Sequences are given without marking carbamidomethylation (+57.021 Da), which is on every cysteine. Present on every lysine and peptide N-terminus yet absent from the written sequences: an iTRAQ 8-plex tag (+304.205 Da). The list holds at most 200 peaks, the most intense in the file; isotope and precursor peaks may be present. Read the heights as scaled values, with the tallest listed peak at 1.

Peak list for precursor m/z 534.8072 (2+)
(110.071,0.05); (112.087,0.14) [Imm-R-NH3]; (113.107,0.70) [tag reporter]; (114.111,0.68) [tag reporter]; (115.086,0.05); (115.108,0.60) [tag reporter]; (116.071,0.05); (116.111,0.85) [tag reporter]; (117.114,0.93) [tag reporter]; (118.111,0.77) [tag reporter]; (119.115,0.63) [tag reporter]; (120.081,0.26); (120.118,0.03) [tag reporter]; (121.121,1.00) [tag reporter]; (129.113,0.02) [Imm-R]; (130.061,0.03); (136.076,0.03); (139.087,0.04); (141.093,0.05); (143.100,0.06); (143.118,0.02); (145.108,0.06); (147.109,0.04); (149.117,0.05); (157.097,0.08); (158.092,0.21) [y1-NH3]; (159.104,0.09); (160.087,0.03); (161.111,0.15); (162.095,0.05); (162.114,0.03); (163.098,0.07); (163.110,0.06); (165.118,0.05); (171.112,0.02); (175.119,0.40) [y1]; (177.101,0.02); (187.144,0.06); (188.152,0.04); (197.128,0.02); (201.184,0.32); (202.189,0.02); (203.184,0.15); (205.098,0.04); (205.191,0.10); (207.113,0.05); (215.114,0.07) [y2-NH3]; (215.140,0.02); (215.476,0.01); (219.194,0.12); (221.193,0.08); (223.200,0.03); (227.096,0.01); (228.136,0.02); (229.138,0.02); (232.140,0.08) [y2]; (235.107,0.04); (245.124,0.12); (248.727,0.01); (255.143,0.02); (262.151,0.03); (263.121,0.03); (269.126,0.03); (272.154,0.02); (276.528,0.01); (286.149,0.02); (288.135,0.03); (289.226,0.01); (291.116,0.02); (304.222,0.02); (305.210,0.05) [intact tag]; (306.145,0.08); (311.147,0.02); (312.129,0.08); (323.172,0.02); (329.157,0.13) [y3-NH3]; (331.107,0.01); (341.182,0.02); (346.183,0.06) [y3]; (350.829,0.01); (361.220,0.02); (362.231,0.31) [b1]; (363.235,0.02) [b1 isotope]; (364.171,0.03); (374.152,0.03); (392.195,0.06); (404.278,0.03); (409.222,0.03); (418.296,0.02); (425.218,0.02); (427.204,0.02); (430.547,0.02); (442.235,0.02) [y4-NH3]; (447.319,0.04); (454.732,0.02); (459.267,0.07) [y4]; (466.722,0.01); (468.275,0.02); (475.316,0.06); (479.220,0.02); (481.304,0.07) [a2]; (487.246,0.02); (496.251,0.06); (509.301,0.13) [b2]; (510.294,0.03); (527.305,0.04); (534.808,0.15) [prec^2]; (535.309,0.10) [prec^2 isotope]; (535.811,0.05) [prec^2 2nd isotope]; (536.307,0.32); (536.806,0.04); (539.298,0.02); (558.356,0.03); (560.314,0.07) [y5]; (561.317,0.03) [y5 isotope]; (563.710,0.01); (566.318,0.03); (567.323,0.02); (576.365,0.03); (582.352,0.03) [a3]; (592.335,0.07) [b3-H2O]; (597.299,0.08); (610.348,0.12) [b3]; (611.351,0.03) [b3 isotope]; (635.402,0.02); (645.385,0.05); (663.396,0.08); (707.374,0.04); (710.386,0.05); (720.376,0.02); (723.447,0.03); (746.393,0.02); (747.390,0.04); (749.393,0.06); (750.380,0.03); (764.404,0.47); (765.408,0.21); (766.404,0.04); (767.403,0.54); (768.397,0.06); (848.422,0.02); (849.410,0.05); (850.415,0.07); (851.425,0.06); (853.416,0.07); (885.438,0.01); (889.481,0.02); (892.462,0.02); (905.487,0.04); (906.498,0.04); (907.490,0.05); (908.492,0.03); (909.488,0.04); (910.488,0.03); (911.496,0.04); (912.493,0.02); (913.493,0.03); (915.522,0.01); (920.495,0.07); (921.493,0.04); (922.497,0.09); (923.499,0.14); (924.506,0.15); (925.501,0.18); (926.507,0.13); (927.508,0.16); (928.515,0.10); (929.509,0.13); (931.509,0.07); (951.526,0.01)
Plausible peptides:
1) GFTLNGR | high, 99%
Modifications: only the fixed ones | Precursor mass error: -3.0 ppm | Matched intensity: 52% | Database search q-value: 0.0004

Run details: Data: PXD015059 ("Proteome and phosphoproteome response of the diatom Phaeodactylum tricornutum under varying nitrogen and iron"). Organism of origin: Phaeodactylum tricornutum. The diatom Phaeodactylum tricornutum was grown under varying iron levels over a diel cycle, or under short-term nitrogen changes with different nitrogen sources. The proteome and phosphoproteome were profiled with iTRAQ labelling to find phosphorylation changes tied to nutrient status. Recorded for this sample: material: cells. The protein sample was treated with trypsin for digestion. Tandem mass spectra were obtained on LTQ Orbitrap Velos.